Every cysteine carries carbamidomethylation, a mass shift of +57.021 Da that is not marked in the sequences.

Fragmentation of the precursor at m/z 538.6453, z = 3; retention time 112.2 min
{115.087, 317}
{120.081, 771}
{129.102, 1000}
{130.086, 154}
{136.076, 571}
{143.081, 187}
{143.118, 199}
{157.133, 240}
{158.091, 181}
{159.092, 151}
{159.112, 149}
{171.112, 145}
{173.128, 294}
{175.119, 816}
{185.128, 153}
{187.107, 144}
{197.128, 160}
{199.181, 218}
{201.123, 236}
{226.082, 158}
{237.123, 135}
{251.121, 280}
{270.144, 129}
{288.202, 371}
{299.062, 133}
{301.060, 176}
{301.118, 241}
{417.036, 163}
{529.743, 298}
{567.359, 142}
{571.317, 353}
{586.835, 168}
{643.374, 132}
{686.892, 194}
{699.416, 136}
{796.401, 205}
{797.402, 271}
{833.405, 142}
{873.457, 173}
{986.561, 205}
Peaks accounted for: 115.087 a2, 143.081 b2, 158.091 y1-17, 175.119 y1, 571.317 y5, 586.835 y11^2+, 643.374 y12^2+, 686.892 y13^2+, 699.416 y6, 986.561 y9
Sequence: AAVSLSVSTVKPLADR
Estimated confidence: secure, 99%
Modifications: none | Formula: C70H124N20O23 | Calculated mass: 1612.9148 Da | Error: -0.5 ppm | Matched intensity: 26% | Residues whose order the peaks leave open: S6-V7, S8-V10, P12-D15

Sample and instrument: Experimental condition: organism: cyanobacterial consortium (Candidatus Phormidium alkaliphilum with heterotrophic bacteria); material: cell pellet; treatment: 13C-bicarbonate (2% 13C); setting: stirred photobioreactor, 16:8 h light:dark. Enzymatic digestion was performed using trypsin. Fragmentation was carried out by HCD, with Q Exactive as the instrument.